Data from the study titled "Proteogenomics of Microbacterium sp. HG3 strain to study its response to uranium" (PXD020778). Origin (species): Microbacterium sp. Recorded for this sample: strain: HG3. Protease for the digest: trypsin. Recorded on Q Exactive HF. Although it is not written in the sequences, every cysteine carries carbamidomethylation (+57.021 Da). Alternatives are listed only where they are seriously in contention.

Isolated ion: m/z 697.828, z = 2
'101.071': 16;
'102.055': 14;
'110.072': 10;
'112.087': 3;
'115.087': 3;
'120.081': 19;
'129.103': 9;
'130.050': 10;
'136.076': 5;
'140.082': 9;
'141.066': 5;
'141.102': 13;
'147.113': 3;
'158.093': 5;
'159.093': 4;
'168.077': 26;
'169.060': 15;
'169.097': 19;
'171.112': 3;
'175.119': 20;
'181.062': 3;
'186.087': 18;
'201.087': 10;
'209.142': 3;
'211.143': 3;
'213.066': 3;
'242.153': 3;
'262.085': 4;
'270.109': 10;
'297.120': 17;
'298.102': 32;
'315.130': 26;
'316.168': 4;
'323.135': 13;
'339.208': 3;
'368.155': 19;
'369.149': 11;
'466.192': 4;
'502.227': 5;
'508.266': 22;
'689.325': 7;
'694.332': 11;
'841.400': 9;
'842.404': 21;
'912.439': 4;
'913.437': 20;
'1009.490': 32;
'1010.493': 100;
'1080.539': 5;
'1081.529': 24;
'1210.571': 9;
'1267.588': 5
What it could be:
1) QGEAPAFADWFR - 99%
Modified residues: none | Intensity explained: 55% | Cleavages seen: 8 of 11 | Measured neutral mass: 1393.641 Da | Residues the ladder does not order: Q1-G2, A8-D9, W10-F11
Fragment ions: [(175.119, "y1"), (508.266, "y3"), (694.332, "y5"), (841.400, "y6"), (912.439, "y7"), (1009.490, "y8"), (186.087, "b2"), (315.130, "b3"), (168.077, "b2-H2O"), (169.060, "b2-NH3"), (297.120, "b3-H2O"), (298.102, "b3-NH3"), (368.155, "b4-H2O"), (466.192, "b5-NH3"), (101.071, "a1"), (158.093, "a2"), (141.102, "internal AP-CO"), (169.097, "internal AP"), (201.087, "internal EA"), (316.168, "internal PAF"), (502.227, "internal PAFAD"), (102.055, "E immonium"), (112.087, "R-NH3 immonium"), (120.081, "F immonium"), (159.093, "W immonium")]